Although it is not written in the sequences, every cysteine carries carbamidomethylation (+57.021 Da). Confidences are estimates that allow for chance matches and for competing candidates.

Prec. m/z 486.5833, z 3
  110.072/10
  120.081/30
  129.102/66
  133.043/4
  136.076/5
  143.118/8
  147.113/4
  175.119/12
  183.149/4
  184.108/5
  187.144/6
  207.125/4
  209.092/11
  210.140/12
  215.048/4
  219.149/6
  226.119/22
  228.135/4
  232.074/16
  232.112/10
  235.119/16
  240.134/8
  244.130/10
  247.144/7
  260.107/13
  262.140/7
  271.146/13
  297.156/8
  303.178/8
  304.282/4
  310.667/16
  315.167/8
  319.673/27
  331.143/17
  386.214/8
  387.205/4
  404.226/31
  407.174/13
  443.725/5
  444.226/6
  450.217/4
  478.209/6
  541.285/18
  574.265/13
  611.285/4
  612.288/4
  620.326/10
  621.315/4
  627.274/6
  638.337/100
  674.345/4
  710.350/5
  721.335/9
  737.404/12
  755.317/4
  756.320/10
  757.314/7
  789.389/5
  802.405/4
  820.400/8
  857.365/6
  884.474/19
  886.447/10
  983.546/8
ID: DKACVFVPHTAGR
Posterior probability: 99%
Modifications: only the fixed ones
Monoisotopic mass: 1456.7245 Da
Precursor mass error: +2.4 ppm
Matched intensity: 69%
Organism: Toxoplasma gondii
Measured neutral mass: 1456.728 Da
Residues the ladder does not order: D1-K2, A11-G12
Labelled peaks:
  638.337 y6
  404.226 y4
  120.081 imm F
  319.673 y6^2
  226.119 b2-18
  884.474 y8
  541.285 y5
  331.143 internal ACV
  235.119 internal PH
  232.074 internal AC
  310.667 y6-18^2
  271.146 y5^2
  574.265 b5
  407.174 internal CVF
  260.107 internal CV
  737.404 y7
  175.119 y1
  244.130 b2
  620.326 y6-18
  232.112 internal CV-28
  110.072 imm H
  721.335 b6
  983.546 y9
  303.178 y3
  297.156 b3-18
  315.167 b3
  820.400 b7
  386.214 y4-18
  262.140 y5-18^2
  247.144 internal VF
  219.149 internal VF-28
  478.209 internal ACVF
  621.315 y6-17
  133.043 imm C(cam)
  207.125 internal PH-28

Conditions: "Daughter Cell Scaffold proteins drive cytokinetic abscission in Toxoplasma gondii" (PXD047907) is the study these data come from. organism=Toxoplasma gondii GT1. Recorded for this sample: material: tachyzoites. The enzyme used for digestion was trypsin. Mass spectrometer used: Q Exactive.